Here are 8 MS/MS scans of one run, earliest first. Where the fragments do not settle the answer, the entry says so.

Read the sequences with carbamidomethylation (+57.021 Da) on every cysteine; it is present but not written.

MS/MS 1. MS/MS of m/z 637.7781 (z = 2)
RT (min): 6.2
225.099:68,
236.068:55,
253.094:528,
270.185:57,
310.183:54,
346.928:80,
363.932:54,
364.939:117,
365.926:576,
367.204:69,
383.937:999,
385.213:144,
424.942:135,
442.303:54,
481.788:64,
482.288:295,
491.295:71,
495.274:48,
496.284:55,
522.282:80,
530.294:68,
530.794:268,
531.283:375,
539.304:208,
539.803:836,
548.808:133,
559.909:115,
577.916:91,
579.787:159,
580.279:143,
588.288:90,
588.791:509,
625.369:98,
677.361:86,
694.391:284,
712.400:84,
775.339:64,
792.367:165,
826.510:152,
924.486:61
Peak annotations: 310.183 = y2 +ER[+6.0201] | 442.303 = y3 +K[+4.0251] | 253.094 = b2 +DH | 385.213 = b3 +K[+4.0251] | 625.369 = y5-H3PO4 | 792.367 = y6-H3PO4 | 924.486 = y7-H3PO4 | 531.283 = y8-H3PO4²⁺ | 367.204 = b3-H2O | 225.099 = a2 | 588.791 = p-H3PO4²⁺
Possible peptides:
  DHK[+4.0251]S[+79.9663]NS[+79.9663]K[+4.0251]ER[+6.0201], 99%
Chemical formula: C37[13C]6H67[2H]8N17O23P2; Share of listed intensity explained: 28%; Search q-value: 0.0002

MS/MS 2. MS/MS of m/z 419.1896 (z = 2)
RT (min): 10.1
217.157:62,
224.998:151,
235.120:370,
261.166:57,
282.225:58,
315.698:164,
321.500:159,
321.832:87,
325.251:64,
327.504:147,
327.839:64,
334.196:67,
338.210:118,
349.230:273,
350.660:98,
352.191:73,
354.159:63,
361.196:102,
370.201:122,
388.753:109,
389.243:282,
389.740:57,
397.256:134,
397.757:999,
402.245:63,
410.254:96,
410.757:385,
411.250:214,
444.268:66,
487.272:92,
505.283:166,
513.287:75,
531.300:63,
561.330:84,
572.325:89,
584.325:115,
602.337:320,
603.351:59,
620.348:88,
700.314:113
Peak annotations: 349.230 = y3 +PAR[+6.0201] | 700.314 = y6 +PSS[+79.9663] | 350.660 = y6²⁺ | 235.120 = b2 +HP | 505.283 = y5-H3PO4 | 602.337 = y6-H3PO4 | 370.201 = p-H3PO4²⁺
Possible peptides:
  HPSS[+79.9663]PAR[+6.0201], 75%
  HPS[+79.9663]SPAR[+6.0201], 20%

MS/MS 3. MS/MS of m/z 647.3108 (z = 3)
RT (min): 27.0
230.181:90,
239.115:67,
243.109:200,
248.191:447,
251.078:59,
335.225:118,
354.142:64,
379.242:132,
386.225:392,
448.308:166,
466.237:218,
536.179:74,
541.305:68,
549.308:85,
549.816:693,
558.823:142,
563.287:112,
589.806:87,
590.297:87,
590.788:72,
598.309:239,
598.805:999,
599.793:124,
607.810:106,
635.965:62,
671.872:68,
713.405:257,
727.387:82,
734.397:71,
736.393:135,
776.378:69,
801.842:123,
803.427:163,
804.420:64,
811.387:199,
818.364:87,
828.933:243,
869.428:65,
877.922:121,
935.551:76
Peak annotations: 248.191 = y2 +PK[+4.0251] | 335.225 = y3 +S | 448.308 = y4 +L | 734.397 = y7 +NGD | 877.922 = y16²⁺ | 243.109 = b3 +ANG | 230.181 = y2-H2O | 803.427 = y8-H3PO4 | 671.872 = y13-H3PO4²⁺ | 736.393 = y14-H3PO4²⁺ | 776.378 = y14-H2O²⁺ | 828.933 = y16-H3PO4²⁺ | 354.142 = b4-NH3
Possible peptides:
  ANGQENGHVK[+4.0251]S[+79.9663]NGDLSPK[+4.0251], 98%
Chemical formula: C75H115[2H]8N26O32P; Share of listed intensity explained: 29%; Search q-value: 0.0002

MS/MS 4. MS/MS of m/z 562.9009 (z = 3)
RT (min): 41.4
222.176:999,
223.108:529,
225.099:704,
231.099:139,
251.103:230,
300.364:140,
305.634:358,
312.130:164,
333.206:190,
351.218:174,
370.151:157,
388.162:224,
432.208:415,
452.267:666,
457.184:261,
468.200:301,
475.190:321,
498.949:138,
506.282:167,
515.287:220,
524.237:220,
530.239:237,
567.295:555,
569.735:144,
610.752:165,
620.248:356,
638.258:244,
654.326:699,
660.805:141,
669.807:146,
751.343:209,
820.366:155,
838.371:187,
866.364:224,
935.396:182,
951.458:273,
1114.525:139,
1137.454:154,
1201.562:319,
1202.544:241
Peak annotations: 222.176 = y2 +AK[+4.0251] | 351.218 = y3 +E | 452.267 = y4 +T | 567.295 = y5 +D | 654.326 = y6 +S | 251.103 = b2 +YS | 388.162 = b3 +H | 475.190 = b4 +S | 638.258 = b5 +Y | 751.343 = b6 +L | 333.206 = y3-H2O | 838.371 = y8-H3PO4 | 951.458 = y9-H3PO4 | 1114.525 = y10-H3PO4 | 1201.562 = y11-H3PO4 | 669.807 = y12-H3PO4²⁺ | 370.151 = b3-H2O | 457.184 = b4-H2O | 620.248 = b5-H2O | 820.366 = b7-H3PO4 | 935.396 = b8-H3PO4 | 468.200 = b8-H3PO4²⁺ | 1137.454 = b10-H3PO4 | 223.108 = a2 | 530.239 = p-H3PO4³⁺ | 225.099 = internal-SH | 231.099 = internal-TE | 312.130 = internal-SHS
Possible peptides:
  YSHSYLS[+79.9663]DSDTEAK[+4.0251], 99%
Chemical formula: C68H96[2H]4N17O31P; Share of listed intensity explained: 78%

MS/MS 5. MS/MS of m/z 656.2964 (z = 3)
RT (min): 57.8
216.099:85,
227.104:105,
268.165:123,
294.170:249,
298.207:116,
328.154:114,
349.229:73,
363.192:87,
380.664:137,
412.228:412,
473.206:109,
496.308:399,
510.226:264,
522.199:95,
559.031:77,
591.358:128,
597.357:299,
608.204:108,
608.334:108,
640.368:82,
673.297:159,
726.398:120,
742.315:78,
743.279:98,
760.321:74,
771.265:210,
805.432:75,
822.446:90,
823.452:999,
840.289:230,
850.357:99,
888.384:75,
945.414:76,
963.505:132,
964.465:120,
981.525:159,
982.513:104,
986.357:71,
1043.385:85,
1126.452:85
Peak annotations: 298.207 = y2 +FK[+4.0251] | 496.308 = y4 +PT | 597.357 = y5 +T | 726.398 = y6 +E | 823.452 = y7 +P | 412.228 = y7²⁺ | 981.525 = y9 +GT | 294.170 = b2 +R[+6.0201]M | 608.204 = b4 +S[+79.9663]M[+15.9949] | 771.265 = b5 +Y | 986.357 = b7 +SQ | 1043.385 = b8 +G | 522.199 = b8²⁺ | 805.432 = y7-H2O | 963.505 = y9-H2O | 363.192 = b3-H3PO4 | 510.226 = b4-H3PO4 | 673.297 = b5-H3PO4 | 760.321 = b6-H3PO4 | 840.289 = b6-H2O | 380.664 = b6-H3PO4²⁺ | 888.384 = b7-H3PO4 | 945.414 = b8-H3PO4 | 473.206 = b8-H3PO4²⁺ | 216.099 = internal-SQ | 227.104 = internal-PE | 328.154 = internal-TPE
Possible peptides:
  R[+6.0201]MS[+79.9663]M[+15.9949]YSQGTPETPTFK[+4.0251], 90%
  R[+6.0201]M[+15.9949]S[+79.9663]MYSQGTPETPTFK[+4.0251], 5%
Chemical formula: C74[13C]6H122[2H]4N21O30PS2; Share of listed intensity explained: 80%; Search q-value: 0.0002

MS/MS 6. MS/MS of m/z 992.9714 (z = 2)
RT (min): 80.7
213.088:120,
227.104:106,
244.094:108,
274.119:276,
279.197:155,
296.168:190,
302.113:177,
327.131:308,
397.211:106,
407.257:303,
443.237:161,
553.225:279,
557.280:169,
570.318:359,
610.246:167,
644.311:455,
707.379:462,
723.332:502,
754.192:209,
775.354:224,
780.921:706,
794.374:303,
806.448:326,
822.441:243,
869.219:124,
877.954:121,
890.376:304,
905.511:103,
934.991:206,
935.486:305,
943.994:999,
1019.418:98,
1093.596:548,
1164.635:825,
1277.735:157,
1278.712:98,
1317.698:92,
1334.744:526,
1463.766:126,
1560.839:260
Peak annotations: 279.197 = y3 +GAK[+4.0251] | 407.257 = y5 +GA | 570.318 = y6 +Y | 707.379 = y7 +H | 806.448 = y8 +V | 905.511 = y9 +V | 1093.596 = y11 +TS | 1164.635 = y12 +A | 1334.744 = y14 +GL | 1560.839 = y16 +PE | 780.921 = y16²⁺ | 244.094 = b3 +GGE | 822.441 = y17-H3PO4²⁺ | 327.131 = b4-H3PO4 | 553.225 = b6-H3PO4 | 610.246 = b7-H3PO4 | 723.332 = b8-H3PO4 | 794.374 = b9-H3PO4 | 227.104 = internal-PE | 397.211 = internal-PEGL
Possible peptides:
  GGET[+79.9663]PEGLATSVVHYGAGAK[+4.0251], 99%
Chemical formula: C82H126[2H]4N23O32P; Share of listed intensity explained: 59%; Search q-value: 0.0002

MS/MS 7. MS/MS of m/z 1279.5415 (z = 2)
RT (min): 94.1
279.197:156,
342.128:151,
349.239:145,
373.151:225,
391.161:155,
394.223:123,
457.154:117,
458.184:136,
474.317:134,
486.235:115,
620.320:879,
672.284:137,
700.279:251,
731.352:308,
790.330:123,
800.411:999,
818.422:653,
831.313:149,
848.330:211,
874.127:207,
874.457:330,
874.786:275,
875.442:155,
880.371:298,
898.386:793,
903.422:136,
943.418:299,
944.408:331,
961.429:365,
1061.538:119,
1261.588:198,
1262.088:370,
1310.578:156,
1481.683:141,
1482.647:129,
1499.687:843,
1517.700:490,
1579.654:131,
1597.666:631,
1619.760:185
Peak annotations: 279.197 = y3 +AGK[+4.0251] | 394.223 = y4 +D | 620.320 = y6 +PE | 898.386 = y8 +PT[+79.9663] | 1597.666 = y15 | 391.161 = b3 +EFN | 961.429 = b8 | 800.411 = y8-H3PO4 | 880.371 = y8-H2O | 1499.687 = y15-H3PO4 | 1579.654 = y15-H2O | 790.330 = y15-H2O²⁺ | 373.151 = b3-H2O | 486.235 = b4-H2O | 831.313 = b7-NH3 | 943.418 = b8-H2O | 944.408 = b8-NH3 | 342.128 = internal-PED | 457.154 = internal-PEDD
Possible peptides:
  EFNLDDNIPEDDSGVPT[+79.9663]PEDAGK[+4.0251], 85%
  none of these, 15%
Chemical formula: C104H153[2H]4N26O47P; Share of listed intensity explained: 59%; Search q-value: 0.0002

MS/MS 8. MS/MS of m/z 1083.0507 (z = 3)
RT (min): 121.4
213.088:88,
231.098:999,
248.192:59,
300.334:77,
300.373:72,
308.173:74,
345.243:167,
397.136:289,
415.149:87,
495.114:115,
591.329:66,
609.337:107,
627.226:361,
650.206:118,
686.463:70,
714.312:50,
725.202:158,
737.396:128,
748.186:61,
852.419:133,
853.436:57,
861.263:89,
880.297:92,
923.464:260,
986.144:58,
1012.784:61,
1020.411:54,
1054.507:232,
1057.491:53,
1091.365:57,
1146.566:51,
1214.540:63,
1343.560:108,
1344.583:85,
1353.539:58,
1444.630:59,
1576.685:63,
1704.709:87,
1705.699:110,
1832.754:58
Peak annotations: 231.098 = y2 +PD | 725.202 = y6 | 308.173 = b3 +GHL | 609.337 = b6 +TSL | 737.396 = b7 +Q | 852.419 = b8 +D | 923.464 = b9 +A | 1054.507 = b10 +M | 1214.540 = b11 +C | 1343.560 = b12 +E | 1444.630 = b13 +T | 1704.709 = b15 +ME | 1832.754 = b16 +Q | 213.088 = y2-H2O | 415.149 = y4-H3PO4 | 495.114 = y4-H2O | 627.226 = y6-H3PO4 | 591.329 = b6-H2O | 714.312 = b13-NH3²⁺ | 1705.699 = b15 iso1
Possible peptides:
  GHLTSLQDAMCETMEQQLS[+79.9663]S[+79.9663]DPDS[+79.9663]DPD, 95%
Chemical formula: C119H190N33O61P3S3; Share of listed intensity explained: 66%; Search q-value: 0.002

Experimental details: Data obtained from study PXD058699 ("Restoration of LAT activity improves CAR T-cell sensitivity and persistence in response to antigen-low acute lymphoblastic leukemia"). The sample is from Homo sapiens. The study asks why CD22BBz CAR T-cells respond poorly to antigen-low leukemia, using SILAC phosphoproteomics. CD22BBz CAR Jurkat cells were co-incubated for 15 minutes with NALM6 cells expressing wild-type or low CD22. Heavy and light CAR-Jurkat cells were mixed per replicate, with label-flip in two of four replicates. Sample details: strain: Jurkat (CD22BBz CAR clone) co-incubated with NALM6; material: cells; time: 15 min co-incubation; extract: phosphopeptides (TiO2 and Fe-NTA enrichment); fraction: high pH fraction 11. The digestion used trypsin. Fragmentation: HCD; instrument: Q Exactive HF-X.